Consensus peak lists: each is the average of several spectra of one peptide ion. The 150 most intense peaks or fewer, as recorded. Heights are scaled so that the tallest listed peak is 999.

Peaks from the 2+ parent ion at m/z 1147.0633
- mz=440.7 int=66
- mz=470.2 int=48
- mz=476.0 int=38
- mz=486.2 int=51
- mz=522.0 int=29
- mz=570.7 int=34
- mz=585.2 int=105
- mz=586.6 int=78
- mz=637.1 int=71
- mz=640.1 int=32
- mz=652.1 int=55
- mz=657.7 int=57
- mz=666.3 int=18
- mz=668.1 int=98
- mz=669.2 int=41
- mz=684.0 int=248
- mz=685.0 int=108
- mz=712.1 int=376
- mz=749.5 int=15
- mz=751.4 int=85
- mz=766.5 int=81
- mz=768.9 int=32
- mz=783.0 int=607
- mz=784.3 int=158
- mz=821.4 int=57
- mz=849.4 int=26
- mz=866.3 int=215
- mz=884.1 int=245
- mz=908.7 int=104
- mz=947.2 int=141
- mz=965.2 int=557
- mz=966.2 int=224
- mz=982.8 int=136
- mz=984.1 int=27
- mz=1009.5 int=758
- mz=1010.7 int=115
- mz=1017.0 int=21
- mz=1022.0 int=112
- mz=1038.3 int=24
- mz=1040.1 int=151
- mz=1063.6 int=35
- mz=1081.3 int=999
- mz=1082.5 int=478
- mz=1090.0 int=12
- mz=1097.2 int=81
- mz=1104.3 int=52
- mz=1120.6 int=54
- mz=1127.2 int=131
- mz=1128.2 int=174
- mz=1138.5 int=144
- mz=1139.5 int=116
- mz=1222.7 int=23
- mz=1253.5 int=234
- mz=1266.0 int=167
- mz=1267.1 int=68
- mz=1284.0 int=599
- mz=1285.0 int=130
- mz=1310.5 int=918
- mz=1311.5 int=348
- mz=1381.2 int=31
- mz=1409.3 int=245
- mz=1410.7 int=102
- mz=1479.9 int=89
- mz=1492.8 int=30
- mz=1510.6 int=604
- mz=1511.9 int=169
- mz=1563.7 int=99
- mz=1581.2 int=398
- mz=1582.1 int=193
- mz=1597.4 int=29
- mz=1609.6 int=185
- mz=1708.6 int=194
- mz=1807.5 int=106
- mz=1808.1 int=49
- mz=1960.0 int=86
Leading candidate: DPDSAVVVTVGDEPEAPEPITR
How sure: 99%
Molecular formula: C98H157N25O38 | Explained intensity: 52% | From protein: Syntaphilin (Snph, B5DF41) | Position in protein: 358-379 | Organism: Rattus norvegicus | Order not fixed by the main ion series: D1-V6, D12-E13, E15-A16, P17-E18, P19-R22
Labelled peaks:
mz,ion
486.2,y4+
585.2,b6+
684.0,b7+
685.0,b7+ iso1
712.1,y6+
783.0,b8+ or y7+
866.3,b9-H2O+
884.1,b9+
965.2,b10-H2O+
966.2,b10-H2O+ iso1
1009.5,y9+
1040.1,b11+
1127.2,a12+
1253.5,y11+
1310.5,y12+
1311.5,y12+ iso1
1381.2,b14+
1409.3,y13+
1510.6,y14+
1609.6,y15+
1708.6,y16+
1807.5,b18+ or y17+

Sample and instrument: Organism: Rattus norvegicus. Acquired with CID fragmentation. Fragments were measured at unit resolution, so match them within 0.5 m/z.